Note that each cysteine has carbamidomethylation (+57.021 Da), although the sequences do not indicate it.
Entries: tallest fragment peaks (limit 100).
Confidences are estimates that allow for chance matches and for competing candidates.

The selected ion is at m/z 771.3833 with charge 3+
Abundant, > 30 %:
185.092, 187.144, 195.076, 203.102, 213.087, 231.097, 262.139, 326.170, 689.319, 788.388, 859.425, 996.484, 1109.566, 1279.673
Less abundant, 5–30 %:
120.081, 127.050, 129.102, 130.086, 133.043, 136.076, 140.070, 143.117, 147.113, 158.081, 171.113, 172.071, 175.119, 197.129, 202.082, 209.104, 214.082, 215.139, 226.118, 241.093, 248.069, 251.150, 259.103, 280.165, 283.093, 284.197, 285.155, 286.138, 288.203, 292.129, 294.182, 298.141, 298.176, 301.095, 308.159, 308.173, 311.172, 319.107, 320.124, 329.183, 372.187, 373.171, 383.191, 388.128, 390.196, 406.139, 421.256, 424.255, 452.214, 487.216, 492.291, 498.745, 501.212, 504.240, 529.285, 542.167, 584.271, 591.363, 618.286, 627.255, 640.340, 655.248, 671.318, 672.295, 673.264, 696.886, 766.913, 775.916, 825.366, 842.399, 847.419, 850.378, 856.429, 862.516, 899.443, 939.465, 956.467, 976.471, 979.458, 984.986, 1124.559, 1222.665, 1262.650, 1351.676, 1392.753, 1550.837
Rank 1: Q[Deamidated]TIGNSCGTIGLIHAVANNQDK (very strong)
Theoretical neutral mass: 2311.1227 Da
Matched intensity: 73%
Backbone bonds with an ion: 17 of 21
Protein's organism: Homo sapiens
Observed mass: 2311.128 Da
Residues the ladder does not order: Q1-T2, S6-C7, G8-T9, G11-L12
Assignments: 147.11 is y1, 262.14 is y2, 390.20 is y3, 504.24 is y4, 618.29 is y5, 689.32 is y6, 788.39 is y7, 859.43 is y8, 996.48 is y9, 498.75 is y9^2, 1109.57 is y10, 1279.67 is y12, 640.34 is y12^2, 1392.75 is y13, 696.89 is y13^2, 1550.84 is y15, 775.92 is y15^2, 899.44 is y17^2, 956.47 is y18^2, 984.99 is y19^2, 231.10 is b2, 129.10 is y1-H2O, 130.09 is y1-NH3, 372.19 is y3-H2O, 373.17 is y3-NH3, 487.22 is y4-NH3, 672.30 is y6-NH3, 842.40 is y8-NH3, 979.46 is y9-NH3, 1262.65 is y12-NH3, 766.91 is y15-H2O^2, 847.42 is y16-NH3^2, 976.47 is y19-NH3^2, 213.09 is b2-H2O, 326.17 is b3-H2O, 383.19 is b4-H2O, 584.27 is b6-H2O, 203.10 is a2, 143.12 is internal IG-CO, 171.11 is internal IG, 172.07 is internal GN, 187.14 is internal TI-CO, 197.13 is internal TI-H2O, 202.08 is internal NS, 209.10 is internal HA, 215.14 is internal TI, 241.09 is internal GNS-H2O, 248.07 is internal SC, 251.15 is internal IH, 259.10 is internal GNS, 284.20 is internal IGL, 285.16 is internal IGN, 301.10 is internal CGT-H2O, 308.17 is internal HAV, 319.11 is internal CGT, 329.18 is internal GTIG, 406.14 is internal SCGT, 421.26 is internal GLIH, 133.04 is Imm-C(cam)

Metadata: Species sampled: Homo sapiens. Digestion protease: trypsin. The fragmentation method was HCD.